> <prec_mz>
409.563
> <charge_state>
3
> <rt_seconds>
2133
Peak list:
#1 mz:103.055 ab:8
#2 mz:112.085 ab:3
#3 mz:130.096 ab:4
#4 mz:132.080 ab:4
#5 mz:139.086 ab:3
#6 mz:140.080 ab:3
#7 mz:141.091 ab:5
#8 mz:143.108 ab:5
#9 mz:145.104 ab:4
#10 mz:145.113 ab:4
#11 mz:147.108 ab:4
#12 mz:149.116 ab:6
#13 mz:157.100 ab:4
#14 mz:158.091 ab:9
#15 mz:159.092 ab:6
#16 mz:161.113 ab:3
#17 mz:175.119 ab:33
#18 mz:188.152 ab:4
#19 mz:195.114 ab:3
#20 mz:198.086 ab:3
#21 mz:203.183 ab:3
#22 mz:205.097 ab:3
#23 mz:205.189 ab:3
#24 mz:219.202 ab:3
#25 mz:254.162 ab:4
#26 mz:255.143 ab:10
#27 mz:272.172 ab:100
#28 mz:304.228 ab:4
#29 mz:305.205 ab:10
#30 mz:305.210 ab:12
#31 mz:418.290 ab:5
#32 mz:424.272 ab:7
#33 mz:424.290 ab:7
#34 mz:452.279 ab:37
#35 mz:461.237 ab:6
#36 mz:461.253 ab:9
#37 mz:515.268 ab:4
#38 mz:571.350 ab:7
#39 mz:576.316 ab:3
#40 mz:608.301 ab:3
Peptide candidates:
#1 (+304.21)-FFLQDPR | 0.80
Neutral mass: 1225.667 Da
Identified fragments: 158.09 (y1-NH3); 175.12 (y1); 254.16 (y2-H2O); 255.14 (y2-NH3); 272.17 (y2); 305.21 (intact tag); 424.29 (a1); 452.28 (b1); 571.35 (a2)

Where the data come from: This one is from Felis catus. Recorded for this sample: time: 7 days post-infection. Enzyme: trypsin. Note that the instrument was TripleTOF 5600.